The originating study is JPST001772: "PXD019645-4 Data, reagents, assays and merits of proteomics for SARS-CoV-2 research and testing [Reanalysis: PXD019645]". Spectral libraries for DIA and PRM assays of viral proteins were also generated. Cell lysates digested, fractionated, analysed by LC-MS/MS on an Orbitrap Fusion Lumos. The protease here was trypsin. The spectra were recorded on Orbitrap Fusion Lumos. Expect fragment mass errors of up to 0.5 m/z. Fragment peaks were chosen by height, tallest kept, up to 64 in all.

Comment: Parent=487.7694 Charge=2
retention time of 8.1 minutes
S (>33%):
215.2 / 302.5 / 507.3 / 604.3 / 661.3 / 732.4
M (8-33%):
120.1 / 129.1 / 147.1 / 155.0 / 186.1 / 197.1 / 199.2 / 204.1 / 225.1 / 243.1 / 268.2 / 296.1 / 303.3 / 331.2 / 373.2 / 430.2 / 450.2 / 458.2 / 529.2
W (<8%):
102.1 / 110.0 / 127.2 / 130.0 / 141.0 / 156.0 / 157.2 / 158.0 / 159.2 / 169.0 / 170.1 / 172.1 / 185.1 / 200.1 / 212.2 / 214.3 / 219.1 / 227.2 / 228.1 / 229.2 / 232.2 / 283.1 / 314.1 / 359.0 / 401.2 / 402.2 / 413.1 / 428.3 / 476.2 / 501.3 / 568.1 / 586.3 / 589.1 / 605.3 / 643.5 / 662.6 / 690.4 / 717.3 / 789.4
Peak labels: {"y1+ +K": 147.1, "y2+ +G": 204.1, "y3+ +V": 303.3, "y5+ +GF": 507.3, "y6+ +P": 604.3, "y6++": 302.5, "y7+ +G": 661.3, "y7++": 331.2, "y8+ +A": 732.4, "b2+ +EL": 243.1, "b3+ +A": 314.1, "y1-H2O+": 129.1, "y2-H2O+": 186.1, "y6-H2O+": 586.3, "b2-H2O+": 225.1, "b3-H2O+": 296.1, "a1+": 102.1, "a2+": 215.2, "y4+ or b5-H2O+": 450.2, "imm F": 120.1, "y6+ M+1": 605.3}
Call: ELAGPGFVGK
Estimated confidence: 99%
Runners-up: none close
Theoretical neutral mass: 973.5233 Da
Intensity explained: 68%
Bond coverage: 7 of 9
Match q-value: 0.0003
Residues whose order the peaks leave open: E1-L2, G6-F7